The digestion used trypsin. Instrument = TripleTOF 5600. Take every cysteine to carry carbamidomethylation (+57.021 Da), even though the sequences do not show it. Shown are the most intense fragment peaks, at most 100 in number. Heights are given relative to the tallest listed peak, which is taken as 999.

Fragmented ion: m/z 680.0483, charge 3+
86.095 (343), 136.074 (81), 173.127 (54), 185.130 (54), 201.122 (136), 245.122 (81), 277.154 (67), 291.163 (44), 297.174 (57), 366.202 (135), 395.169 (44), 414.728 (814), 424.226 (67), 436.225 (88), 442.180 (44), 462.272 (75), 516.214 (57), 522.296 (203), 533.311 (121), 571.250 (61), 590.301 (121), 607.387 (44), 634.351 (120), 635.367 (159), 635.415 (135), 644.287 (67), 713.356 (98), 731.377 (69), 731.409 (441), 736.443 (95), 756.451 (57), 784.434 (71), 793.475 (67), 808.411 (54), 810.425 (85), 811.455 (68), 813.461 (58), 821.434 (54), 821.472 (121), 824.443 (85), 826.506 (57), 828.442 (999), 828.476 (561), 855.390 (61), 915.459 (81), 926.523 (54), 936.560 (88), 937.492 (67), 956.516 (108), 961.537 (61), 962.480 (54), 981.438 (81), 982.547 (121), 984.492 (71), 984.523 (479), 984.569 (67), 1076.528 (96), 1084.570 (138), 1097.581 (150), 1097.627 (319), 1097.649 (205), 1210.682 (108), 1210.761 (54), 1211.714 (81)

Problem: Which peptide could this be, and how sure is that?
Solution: SLAIHLWYLLPPTASISR (confidence 99%)

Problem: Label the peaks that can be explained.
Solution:
  462.27 y4
  533.31 y5
  634.35 y6
  731.41 y7
  366.20 y7^2
  828.44 y8
  414.73 y8^2
  201.12 b2
  522.30 b5
  821.47 b7
  984.52 b8
  1097.63 b9
  1210.68 b10
  245.12 y2-NH3
  173.13 a2
  277.15 YL internal
  86.10 imm L/I
  136.07 imm Y

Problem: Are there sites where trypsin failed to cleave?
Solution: Missed cleavages: none.

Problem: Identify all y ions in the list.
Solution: y4, y5, y6, y7 and y8.